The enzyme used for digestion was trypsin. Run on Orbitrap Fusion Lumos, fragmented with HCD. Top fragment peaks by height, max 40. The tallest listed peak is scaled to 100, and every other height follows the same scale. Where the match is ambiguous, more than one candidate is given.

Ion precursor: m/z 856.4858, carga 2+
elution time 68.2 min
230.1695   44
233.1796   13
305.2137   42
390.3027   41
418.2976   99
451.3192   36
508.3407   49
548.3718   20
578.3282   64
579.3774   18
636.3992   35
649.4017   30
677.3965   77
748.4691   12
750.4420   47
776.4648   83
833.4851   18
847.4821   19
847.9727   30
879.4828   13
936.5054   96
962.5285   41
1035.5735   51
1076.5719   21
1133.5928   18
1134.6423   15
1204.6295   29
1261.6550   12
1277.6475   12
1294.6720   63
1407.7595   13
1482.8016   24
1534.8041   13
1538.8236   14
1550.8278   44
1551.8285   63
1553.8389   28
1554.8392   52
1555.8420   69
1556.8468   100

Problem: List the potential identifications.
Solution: (+304.21)-IC(+57.02)VVGENGAGK(+304.21)
Confidence: confident
Close rivals: -

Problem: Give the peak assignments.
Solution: 418.2976 is b_1, 936.5054 is y_7, 776.4648 is b_4, 677.3965 is b_3, 578.3282 is b_2, 1294.6720 is y_10, 1035.5735 is y_8, 508.3407 is y_2, 750.4420 is y_5, 305.2137 is intact tag, 390.3027 is a_1, 962.5285 is b_6, 451.3192 is y_1, 636.3992 is y_4, 649.4017 is a_3, 847.9727 is prec-NH3 2+, 1204.6295 is b_9, 1076.5719 is b_7, 847.4821 is prec-H2O 2+, 833.4851 is b_5, 579.3774 is y_3, 1133.5928 is b_8, 1134.6423 is y_9, 879.4828 is y_6, 1261.6550 is b_10, 748.4691 is a_4, 1277.6475 is y_10-NH3

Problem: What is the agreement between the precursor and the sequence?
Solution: The computed m/z is 856.4865; the error is therefore -0.8 ppm.

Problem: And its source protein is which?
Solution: ATP-binding cassette sub-family F member 3 (ABCF3, Q9NUQ8), residues 521 to 531.

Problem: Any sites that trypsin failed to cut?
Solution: None.

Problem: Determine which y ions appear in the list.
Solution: y1, y2, y3, y4, y5, y6, y7, y8, y9 and y10.